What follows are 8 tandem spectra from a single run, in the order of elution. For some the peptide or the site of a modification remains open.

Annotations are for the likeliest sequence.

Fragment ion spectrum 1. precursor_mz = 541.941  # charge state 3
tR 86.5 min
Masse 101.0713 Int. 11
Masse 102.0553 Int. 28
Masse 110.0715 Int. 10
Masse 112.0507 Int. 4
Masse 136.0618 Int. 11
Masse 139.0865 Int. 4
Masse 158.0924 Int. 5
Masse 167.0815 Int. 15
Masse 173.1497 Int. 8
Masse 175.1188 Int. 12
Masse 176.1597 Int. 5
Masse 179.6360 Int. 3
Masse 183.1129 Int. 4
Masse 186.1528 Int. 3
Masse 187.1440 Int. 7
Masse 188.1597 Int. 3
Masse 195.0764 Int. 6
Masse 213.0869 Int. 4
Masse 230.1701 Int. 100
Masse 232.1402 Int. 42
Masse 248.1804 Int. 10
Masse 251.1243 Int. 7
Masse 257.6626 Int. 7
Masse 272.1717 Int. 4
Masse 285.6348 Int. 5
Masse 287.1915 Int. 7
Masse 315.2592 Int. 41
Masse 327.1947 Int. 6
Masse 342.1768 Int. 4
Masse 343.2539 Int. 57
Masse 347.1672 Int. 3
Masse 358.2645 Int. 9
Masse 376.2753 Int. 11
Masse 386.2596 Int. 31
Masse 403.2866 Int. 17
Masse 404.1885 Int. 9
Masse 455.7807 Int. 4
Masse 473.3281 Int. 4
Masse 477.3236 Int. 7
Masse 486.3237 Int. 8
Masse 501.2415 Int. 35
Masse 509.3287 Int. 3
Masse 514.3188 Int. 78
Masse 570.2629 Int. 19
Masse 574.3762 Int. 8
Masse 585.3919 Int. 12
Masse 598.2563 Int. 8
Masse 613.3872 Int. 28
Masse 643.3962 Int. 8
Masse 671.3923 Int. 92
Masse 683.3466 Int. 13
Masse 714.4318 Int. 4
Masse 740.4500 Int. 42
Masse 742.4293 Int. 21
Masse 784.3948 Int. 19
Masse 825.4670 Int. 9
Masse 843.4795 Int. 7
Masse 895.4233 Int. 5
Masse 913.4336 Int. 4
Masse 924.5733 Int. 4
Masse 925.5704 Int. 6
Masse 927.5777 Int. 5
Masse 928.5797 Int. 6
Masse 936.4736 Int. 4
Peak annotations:
* 175.12 = y1 +R
* 232.14 = y2 +G
* 347.17 = y3 +D
* 404.19 = y4 +G
* 501.24 = y5 +P
* 251.12 = y5++
* 287.19 = b1 +[TMT6plex]-G
* 386.26 = b2 +V
* 514.32 = b3 +Q
* 613.39 = b4 +V
* 742.43 = b5 +E
* 843.48 = b6 +T
* 158.09 = y1-NH3
* 570.26 = y6-H3PO4
* 285.63 = y6-H3PO4++
* 683.35 = y7-H3PO4
* 342.18 = y7-H3PO4++
* 784.39 = y8-H3PO4
* 913.43 = y9-H3PO4
* 825.47 = b6-H2O
* 358.26 = a2
* 486.32 = a3
* 585.39 = a4
* 714.43 = a5
* 101.07 = Q immonium
* 102.06 = E immonium
* 230.17 = intact tag
Top candidate: [TMT6plex]-GVQVETIS[Phospho]PGDGR (prob. 99%)

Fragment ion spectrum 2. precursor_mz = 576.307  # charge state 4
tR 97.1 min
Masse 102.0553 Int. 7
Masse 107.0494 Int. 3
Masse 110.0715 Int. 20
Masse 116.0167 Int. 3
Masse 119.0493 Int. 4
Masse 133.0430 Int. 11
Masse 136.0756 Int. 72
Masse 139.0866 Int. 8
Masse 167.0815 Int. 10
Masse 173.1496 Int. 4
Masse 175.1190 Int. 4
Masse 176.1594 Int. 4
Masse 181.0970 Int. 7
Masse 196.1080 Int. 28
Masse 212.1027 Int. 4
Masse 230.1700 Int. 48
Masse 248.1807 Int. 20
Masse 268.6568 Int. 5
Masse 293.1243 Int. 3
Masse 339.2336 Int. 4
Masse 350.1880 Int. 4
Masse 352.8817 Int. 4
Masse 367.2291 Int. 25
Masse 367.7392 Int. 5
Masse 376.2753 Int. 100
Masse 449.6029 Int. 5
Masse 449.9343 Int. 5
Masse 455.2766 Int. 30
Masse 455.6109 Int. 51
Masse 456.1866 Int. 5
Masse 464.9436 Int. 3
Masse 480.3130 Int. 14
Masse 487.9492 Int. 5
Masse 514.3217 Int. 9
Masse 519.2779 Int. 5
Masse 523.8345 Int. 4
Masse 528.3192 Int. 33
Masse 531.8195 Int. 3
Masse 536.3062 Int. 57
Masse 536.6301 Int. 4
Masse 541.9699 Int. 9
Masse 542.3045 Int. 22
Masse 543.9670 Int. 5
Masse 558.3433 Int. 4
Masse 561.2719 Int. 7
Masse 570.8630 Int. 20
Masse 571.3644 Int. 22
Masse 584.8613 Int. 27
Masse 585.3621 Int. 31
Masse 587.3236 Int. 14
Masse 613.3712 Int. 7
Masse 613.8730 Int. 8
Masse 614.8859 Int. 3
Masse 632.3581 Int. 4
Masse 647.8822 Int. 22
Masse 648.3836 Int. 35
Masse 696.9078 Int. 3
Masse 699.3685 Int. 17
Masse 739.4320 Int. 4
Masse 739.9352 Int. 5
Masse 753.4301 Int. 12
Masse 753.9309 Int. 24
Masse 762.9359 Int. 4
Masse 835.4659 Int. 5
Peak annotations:
* 376.28 = y1 +K[TMT6plex]
* 536.31 = y2 +C[Carbamidomethyl]
* 268.66 = y2++
* 699.37 = y3 +Y
* 350.19 = y3++
* 367.23 = b1 +[TMT6plex]-H
* 480.31 = b2 +I
* 528.32 = b7++
* 584.86 = b8++ +L
* 613.37 = b9++ +G
* 519.28 = y2-NH3
* 647.88 = b10-H3PO4++
* 753.43 = b12-H3PO4++
* 339.23 = a1
* 212.10 = internal PN
* 110.07 = H immonium
* 133.04 = C(cam) immonium
* 136.08 = Y immonium
* 230.17 = intact tag
* 585.36 = b8++ isotope
* 613.87 = b9++ isotope
* 648.38 = b10-H3PO4++ isotope
Top candidate: [TMT6plex]-HIPRPPQLGS[Phospho]PNYC[Carbamidomethyl]K[TMT6plex] (prob. 99%)

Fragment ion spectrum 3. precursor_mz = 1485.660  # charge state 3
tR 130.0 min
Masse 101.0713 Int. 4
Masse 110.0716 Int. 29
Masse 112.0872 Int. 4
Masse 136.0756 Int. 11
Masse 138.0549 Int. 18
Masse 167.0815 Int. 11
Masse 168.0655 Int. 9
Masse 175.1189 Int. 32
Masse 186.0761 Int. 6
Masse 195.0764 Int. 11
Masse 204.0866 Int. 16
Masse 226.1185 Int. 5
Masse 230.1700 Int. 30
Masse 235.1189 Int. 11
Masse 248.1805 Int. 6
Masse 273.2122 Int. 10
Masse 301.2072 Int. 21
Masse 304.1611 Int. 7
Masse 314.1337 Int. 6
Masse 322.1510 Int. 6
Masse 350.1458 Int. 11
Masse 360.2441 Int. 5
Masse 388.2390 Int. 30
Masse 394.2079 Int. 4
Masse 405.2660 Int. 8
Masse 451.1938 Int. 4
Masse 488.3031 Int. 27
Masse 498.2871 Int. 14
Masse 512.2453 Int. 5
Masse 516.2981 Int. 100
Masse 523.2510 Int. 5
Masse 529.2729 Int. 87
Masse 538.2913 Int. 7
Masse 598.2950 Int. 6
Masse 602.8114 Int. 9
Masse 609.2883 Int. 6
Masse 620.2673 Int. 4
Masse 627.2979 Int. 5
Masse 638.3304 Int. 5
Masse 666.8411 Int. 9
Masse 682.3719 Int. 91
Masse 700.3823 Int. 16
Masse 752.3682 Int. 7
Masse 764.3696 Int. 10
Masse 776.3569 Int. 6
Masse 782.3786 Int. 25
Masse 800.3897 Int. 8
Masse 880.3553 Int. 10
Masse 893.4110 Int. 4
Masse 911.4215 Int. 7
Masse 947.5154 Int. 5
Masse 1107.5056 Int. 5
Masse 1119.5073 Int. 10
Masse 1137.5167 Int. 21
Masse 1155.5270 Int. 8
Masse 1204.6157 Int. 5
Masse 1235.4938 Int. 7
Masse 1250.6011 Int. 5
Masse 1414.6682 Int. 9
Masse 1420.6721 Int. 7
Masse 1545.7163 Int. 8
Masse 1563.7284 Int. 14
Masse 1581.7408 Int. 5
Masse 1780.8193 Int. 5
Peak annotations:
* 175.12 = y1 +R
* 304.16 = y2 +E
* 529.27 = y4 +PQ
* 880.36 = y7 +PSS[Phospho]
* 1235.49 = y10 +PEE
* 301.21 = b1 +[TMT6plex]-A
* 388.24 = b2 +S
* 516.30 = b3 +Q
* 512.25 = y4-NH3
* 598.30 = y5-H3PO4
* 782.38 = y7-H3PO4
* 911.42 = y8-H3PO4
* 1137.52 = y10-H3PO4
* 1250.60 = y11-H3PO4
* 1563.73 = y14-H3PO4
* 498.29 = b3-H2O
* 682.37 = b5-H3PO4
* 947.52 = b8-H3PO4
* 1204.62 = b10-H3PO4
* 273.21 = a1
* 360.24 = a2
* 488.30 = a3
* 226.12 = internal QP
* 235.12 = internal HP
* 314.13 = internal TPD
* 322.15 = internal HPS
* 350.15 = internal PDH
* 394.21 = internal PPAQ
* 451.19 = internal TPDH
* 523.25 = internal PPAQE
* 101.07 = Q immonium
* 110.07 = H immonium
* 112.09 = R-NH3 immonium
* 136.08 = Y immonium
* 230.17 = intact tag
Top candidate: [TMT6plex]-ASQPS[Phospho]PPAQEAGYSTLAQSYTPDHPSELPEEPSS[Phospho]PQER (prob. 90%)

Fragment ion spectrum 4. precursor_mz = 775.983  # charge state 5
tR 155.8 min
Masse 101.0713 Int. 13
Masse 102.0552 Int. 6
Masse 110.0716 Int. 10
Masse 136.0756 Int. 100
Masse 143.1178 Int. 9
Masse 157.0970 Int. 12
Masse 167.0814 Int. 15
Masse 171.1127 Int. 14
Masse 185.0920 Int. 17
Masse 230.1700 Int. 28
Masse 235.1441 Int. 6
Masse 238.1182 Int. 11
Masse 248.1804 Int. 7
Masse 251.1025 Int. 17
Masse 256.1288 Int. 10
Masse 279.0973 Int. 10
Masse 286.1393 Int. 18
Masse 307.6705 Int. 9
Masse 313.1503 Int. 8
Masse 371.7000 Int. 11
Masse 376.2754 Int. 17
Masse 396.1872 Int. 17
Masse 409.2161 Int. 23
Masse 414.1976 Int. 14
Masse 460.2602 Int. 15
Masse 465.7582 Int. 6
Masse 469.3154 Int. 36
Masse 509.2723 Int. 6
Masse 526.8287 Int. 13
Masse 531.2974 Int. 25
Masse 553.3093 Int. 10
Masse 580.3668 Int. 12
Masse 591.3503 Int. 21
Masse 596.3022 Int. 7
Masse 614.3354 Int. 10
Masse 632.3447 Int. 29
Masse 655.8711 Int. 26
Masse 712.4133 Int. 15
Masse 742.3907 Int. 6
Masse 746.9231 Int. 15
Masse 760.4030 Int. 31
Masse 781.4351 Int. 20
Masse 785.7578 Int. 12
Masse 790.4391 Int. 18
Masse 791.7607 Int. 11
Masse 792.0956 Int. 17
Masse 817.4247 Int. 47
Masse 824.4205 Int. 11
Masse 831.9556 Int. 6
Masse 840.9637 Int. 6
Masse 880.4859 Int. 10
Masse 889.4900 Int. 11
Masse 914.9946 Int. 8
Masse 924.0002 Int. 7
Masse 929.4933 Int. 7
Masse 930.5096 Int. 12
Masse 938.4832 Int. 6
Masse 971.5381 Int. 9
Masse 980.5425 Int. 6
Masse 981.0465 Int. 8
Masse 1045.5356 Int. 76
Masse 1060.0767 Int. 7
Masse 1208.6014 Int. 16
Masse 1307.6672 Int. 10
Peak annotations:
* 376.28 = y1 +K[TMT6plex]
* 580.37 = y3 +GF
* 469.32 = y4++ +K[TMT6plex]
* 526.83 = y5++ +D
* 591.35 = y6++ +E
* 655.87 = y7++ +E
* 712.41 = y8++ +L
* 938.48 = y12++
* 460.26 = b2 +[TMT6plex]-TE
* 531.30 = b3 +A
* 632.34 = b4 +T
* 760.40 = b5 +Q
* 817.42 = b6 +G
* 930.51 = b7 +L
* 1045.54 = b8 +D
* 1208.60 = b9 +Y
* 1307.67 = b10 +V
* 746.92 = y9-H3PO4++
* 790.44 = y10-H3PO4++
* 840.96 = y11-H3PO4++
* 889.49 = y12-H3PO4++
* 614.34 = b4-H2O
* 742.39 = b5-H2O
* 143.12 = internal GL-CO
* 157.10 = internal PS-CO
* 167.08 = internal PS-H2O
* 171.11 = internal GL
* 185.09 = internal PS
* 238.12 = internal PSA-H2O
* 251.10 = internal DY-CO
* 256.13 = internal PSA
* 279.10 = internal DY
* 286.14 = internal GLD
* 313.15 = internal PSAG
* 414.20 = internal QGLD
* 101.07 = Q immonium
* 102.06 = E immonium
* 136.08 = Y immonium
* 230.17 = intact tag
Top candidate: [TMT6plex]-TEATQGLDYVPSAGTIS[Phospho]PTSS[Phospho]LEEDK[TMT6plex]GFK[TMT6plex] (prob. 70%) / [TMT6plex]-TEATQGLDYVPS[Phospho]AGTISPTSS[Phospho]LEEDK[TMT6plex]GFK[TMT6plex] (prob. 10%) / [TMT6plex]-TEATQGLDYVPSAGT[Phospho]ISPTSS[Phospho]LEEDK[TMT6plex]GFK[TMT6plex] (prob. 5%) / [TMT6plex]-TEATQGLDYVPSAGTIS[Phospho]PTS[Phospho]SLEEDK[TMT6plex]GFK[TMT6plex] (prob. 5%)
Positional isomers that this scan does not fully resolve.

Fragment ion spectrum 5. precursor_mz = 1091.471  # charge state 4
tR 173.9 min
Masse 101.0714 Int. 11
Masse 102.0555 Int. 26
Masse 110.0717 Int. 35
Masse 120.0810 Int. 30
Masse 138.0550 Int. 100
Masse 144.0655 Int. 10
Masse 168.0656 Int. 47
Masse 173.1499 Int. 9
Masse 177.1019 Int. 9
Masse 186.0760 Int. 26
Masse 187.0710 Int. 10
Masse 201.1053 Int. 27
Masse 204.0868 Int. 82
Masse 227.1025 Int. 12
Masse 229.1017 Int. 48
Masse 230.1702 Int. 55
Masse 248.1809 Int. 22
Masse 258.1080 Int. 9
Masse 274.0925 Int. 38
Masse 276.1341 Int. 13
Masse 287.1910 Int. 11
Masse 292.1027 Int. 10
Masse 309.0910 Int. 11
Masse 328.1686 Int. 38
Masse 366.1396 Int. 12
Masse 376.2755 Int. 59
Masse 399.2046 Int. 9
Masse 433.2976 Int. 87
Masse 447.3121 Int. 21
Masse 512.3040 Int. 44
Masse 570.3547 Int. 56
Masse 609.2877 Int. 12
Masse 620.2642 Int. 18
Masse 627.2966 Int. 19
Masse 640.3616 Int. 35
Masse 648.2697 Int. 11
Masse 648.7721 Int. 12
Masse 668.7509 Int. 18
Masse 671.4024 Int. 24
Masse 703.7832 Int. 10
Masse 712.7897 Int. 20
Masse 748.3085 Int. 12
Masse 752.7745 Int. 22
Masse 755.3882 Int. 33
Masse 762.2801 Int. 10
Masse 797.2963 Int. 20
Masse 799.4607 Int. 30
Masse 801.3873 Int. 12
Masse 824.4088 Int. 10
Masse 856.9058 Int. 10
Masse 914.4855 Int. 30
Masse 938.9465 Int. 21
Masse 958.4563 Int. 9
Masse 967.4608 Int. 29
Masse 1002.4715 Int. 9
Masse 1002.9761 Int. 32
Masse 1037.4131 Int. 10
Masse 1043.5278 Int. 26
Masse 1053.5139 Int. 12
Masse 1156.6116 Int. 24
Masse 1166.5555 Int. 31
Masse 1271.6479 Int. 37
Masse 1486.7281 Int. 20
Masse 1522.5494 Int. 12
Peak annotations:
* 376.28 = y1 +K[TMT6plex]
* 433.30 = y2 +G
* 570.35 = y3 +H
* 671.40 = y4 +T
* 799.46 = y5 +Q
* 914.49 = y6 +D
* 1043.53 = y7 +E
* 1156.61 = y8 +I
* 1271.65 = y9 +D
* 1002.47 = y16++
* 287.19 = b1 +[TMT6plex]-G
* 512.30 = b3 +PQ
* 640.36 = b4 +Q
* 755.39 = b5 +D
* 1037.41 = b7 +S[Phospho]D
* 958.46 = y15-NH3++
* 824.41 = b6-H3PO4
* 1522.55 = b12-H3PO4
* 258.11 = internal GEA
* 276.13 = internal AGF
* 328.17 = internal PMV
* 399.20 = internal PMVA
* 101.07 = Q immonium
* 102.06 = E immonium
* 110.07 = H immonium
* 120.08 = F immonium
* 230.17 = intact tag
Top candidate: [TMT6plex]-GPQQDS[Phospho]DS[Phospho]DDGEALGGNPMVAGFQDDVDIEDQTHGK[TMT6plex] (prob. 90%)

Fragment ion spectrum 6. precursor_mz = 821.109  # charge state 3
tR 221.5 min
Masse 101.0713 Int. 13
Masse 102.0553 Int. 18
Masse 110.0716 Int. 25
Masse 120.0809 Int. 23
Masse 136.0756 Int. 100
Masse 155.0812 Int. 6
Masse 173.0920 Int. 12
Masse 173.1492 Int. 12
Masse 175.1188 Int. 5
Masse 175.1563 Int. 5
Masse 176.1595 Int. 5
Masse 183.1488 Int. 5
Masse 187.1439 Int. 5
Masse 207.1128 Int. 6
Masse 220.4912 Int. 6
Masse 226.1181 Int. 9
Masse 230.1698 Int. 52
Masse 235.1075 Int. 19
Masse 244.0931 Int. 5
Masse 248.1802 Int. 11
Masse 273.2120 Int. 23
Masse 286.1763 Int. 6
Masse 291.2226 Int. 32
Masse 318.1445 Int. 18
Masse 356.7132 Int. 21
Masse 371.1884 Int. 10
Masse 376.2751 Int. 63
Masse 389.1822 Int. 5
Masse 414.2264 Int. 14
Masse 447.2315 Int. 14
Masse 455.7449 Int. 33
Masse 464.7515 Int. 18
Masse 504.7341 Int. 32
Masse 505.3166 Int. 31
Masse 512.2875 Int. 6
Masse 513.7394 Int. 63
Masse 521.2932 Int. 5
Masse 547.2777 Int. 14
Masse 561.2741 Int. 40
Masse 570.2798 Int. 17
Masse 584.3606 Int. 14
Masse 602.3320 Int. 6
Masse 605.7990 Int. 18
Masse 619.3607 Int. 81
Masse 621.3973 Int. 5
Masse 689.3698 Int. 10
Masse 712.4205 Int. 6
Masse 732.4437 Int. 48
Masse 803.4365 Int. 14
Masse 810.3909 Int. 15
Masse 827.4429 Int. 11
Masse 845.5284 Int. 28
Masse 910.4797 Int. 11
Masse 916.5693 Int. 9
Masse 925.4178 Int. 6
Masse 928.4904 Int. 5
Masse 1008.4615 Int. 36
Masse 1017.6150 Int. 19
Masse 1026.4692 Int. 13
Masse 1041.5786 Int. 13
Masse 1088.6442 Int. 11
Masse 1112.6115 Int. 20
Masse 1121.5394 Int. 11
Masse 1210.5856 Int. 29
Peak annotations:
* 376.28 = y1 +K[TMT6plex]
* 505.32 = y2 +E
* 619.36 = y3 +N
* 732.44 = y4 +L
* 845.53 = y5 +L
* 916.57 = y6 +A
* 1017.62 = y7 +T
* 1088.64 = y8 +A
* 810.39 = b5
* 925.42 = b6 +D
* 1026.47 = b7 +T
* 1210.59 = b9 +LA
* 602.33 = y3-NH3
* 584.36 = b4-H3PO4
* 712.42 = b5-H3PO4
* 827.44 = b6-H3PO4
* 928.49 = b7-H3PO4
* 1008.46 = b7-H2O
* 1041.58 = b8-H3PO4
* 1121.54 = b8-H2O
* 1112.61 = b9-H3PO4
* 155.08 = internal AT-H2O
* 173.09 = internal AT
* 207.11 = internal AY-CO
* 235.11 = internal AY
* 244.09 = internal QD
* 286.18 = internal TLA
* 101.07 = Q immonium
* 102.06 = E immonium
* 136.08 = Y immonium
* 230.17 = intact tag
Top candidate: [TMT6plex]-TIS[Phospho]AQDTLAYATALLNEK[TMT6plex] (prob. 75%) / [TMT6plex]-T[Phospho]ISAQDTLAYATALLNEK[TMT6plex] (prob. 25%)
Positional isomers that this scan does not fully resolve.

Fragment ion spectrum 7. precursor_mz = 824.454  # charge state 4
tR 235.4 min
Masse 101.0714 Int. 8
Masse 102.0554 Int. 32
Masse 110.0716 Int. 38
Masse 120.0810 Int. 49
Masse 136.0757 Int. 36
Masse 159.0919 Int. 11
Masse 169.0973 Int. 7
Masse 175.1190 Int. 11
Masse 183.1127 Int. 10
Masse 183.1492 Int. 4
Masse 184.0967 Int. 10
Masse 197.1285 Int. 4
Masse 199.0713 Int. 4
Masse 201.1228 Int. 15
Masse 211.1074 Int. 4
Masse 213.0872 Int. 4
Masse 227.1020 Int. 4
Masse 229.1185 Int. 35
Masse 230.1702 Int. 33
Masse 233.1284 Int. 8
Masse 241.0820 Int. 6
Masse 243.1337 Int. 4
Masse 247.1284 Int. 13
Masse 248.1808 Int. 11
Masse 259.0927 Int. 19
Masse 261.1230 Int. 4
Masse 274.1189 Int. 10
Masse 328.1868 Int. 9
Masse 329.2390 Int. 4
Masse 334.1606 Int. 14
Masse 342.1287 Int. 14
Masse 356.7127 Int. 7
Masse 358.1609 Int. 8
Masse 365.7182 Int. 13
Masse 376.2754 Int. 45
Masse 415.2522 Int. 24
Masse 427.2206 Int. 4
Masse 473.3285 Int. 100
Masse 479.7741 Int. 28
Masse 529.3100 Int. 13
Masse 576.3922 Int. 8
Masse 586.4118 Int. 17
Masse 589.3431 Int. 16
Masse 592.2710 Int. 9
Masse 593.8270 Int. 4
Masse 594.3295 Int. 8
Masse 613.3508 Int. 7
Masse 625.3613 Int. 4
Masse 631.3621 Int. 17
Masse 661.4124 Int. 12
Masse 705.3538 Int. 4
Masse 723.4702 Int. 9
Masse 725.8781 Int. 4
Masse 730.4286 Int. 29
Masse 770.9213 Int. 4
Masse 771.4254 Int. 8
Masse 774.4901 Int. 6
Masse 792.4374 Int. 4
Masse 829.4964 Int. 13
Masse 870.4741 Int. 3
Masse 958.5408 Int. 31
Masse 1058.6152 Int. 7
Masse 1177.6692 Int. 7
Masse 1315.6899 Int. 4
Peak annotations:
* 376.28 = y1 +K[TMT6plex]
* 473.33 = y2 +P
* 586.41 = y3 +I
* 723.47 = y4 +H
* 1177.67 = y8
* 589.34 = y8++
* 631.36 = b5
* 730.43 = b6 +V
* 829.50 = b7 +V
* 958.54 = b8 +E
* 1315.69 = b11 +VEE
* 613.35 = b5-H2O
* 169.10 = internal AP
* 183.11 = internal TV-H2O
* 201.12 = internal TV
* 211.11 = internal VE-H2O
* 227.10 = internal PE
* 229.12 = internal VE
* 241.08 = internal EE-H2O
* 243.13 = internal EI
* 259.09 = internal EE
* 328.19 = internal VVE
* 342.13 = internal PED
* 358.16 = internal EVE
* 592.27 = internal PEDIH
* 705.35 = internal PEDIHI
* 102.06 = E immonium
* 110.07 = H immonium
* 120.08 = F immonium
* 230.17 = intact tag
Top candidate: [TMT6plex]-AAGTTVVEVEEIVDIGSFAPEDIHIPK[TMT6plex] (prob. 90%)

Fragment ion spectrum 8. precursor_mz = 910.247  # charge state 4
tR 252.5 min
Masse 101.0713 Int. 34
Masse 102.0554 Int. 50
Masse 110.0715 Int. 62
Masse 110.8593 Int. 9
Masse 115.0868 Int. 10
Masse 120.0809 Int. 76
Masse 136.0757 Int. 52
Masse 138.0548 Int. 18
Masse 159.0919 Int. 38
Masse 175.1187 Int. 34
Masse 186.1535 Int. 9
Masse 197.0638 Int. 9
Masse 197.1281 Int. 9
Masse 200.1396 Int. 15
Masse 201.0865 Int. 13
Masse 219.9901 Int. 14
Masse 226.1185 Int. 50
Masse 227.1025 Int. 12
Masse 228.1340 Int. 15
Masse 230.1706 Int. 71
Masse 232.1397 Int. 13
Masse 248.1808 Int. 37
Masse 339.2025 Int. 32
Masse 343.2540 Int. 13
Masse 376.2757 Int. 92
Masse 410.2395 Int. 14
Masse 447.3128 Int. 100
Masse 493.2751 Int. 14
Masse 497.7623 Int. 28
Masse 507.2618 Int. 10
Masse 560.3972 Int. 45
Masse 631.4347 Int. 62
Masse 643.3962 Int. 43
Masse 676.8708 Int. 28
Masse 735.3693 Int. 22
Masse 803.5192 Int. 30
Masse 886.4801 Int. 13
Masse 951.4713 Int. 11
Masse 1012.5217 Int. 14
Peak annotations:
* 376.28 = y1 +K[TMT6plex]
* 447.31 = y2 +A
* 560.40 = y3 +L
* 631.43 = y4 +A
* 803.52 = y6 +TA
* 343.25 = b1 +[TMT6plex]-L
* 643.40 = b4 +SNV
* 886.48 = b7-H3PO4
* 339.20 = internal PQL
* 410.24 = internal PQLA
* 101.07 = Q immonium
* 102.06 = E immonium
* 230.17 = intact tag
Top candidate: [TMT6plex]-LSNVSS[Phospho]SGSINLLESPQLATLAEDVTAALAK[TMT6plex] (prob. 25%) / [TMT6plex]-LSNVS[Phospho]SSGSINLLESPQLATLAEDVTAALAK[TMT6plex] (prob. 25%) / [TMT6plex]-LSNVSSSGS[Phospho]INLLESPQLATLAEDVTAALAK[TMT6plex] (prob. 15%) / [TMT6plex]-LSNVSSS[Phospho]GSINLLESPQLATLAEDVTAALAK[TMT6plex] (prob. 10%) / something unlisted (prob. 25%)
Positional isomers that this scan does not fully resolve.

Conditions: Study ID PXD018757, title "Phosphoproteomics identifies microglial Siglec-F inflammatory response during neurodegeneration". Species of origin: Mus musculus. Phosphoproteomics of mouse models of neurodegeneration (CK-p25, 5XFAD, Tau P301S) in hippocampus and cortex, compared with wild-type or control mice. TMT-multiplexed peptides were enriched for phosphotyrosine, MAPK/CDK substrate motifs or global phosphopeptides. The proteins underwent trypsin digestion. Fragmentation was carried out by HCD.